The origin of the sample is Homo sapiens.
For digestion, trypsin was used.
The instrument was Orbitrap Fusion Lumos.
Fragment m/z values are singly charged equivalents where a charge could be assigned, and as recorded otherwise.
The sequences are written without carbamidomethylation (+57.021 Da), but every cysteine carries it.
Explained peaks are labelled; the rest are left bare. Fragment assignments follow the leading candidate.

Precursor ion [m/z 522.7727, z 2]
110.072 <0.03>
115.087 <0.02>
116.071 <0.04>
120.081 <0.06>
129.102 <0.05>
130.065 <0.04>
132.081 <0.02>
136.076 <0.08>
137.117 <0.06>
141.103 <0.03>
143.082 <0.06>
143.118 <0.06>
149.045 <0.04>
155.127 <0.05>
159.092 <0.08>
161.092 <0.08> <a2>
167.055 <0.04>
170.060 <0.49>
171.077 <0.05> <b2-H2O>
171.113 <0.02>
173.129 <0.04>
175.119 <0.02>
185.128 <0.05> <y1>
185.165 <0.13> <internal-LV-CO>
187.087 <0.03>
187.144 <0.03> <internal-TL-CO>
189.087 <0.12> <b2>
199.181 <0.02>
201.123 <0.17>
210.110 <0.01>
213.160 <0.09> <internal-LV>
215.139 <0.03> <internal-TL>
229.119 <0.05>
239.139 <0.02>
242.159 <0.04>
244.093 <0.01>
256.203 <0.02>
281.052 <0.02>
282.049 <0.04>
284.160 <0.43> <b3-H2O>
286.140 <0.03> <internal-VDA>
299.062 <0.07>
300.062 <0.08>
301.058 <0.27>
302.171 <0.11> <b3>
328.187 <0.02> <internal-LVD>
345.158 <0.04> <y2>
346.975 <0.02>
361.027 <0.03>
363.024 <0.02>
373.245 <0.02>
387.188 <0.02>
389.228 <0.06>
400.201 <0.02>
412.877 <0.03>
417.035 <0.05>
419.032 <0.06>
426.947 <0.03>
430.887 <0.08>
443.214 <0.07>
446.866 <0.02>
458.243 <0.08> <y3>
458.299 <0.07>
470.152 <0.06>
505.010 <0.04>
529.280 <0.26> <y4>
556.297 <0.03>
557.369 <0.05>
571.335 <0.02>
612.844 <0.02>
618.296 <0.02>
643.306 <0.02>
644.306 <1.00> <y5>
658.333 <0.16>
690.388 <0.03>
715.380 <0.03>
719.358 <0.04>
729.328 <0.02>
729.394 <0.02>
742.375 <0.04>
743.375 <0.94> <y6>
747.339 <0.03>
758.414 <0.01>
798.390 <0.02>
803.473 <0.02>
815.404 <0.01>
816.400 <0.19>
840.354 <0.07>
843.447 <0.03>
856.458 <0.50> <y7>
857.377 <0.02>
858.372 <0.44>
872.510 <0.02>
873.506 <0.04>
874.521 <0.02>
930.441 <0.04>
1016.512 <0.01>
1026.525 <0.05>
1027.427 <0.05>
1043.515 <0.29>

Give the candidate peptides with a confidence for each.
STLVDALCR(+10) [99%]

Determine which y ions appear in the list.
y1, y2, y3, y4, y5, y6 and y7.

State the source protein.
Tripeptidyl-peptidase 2 (TPP2, P29144), residues 1118 to 1126.

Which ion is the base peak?
Identity of m/z 644.306: y5 - the last 5 residues (DALCR), charge 1+.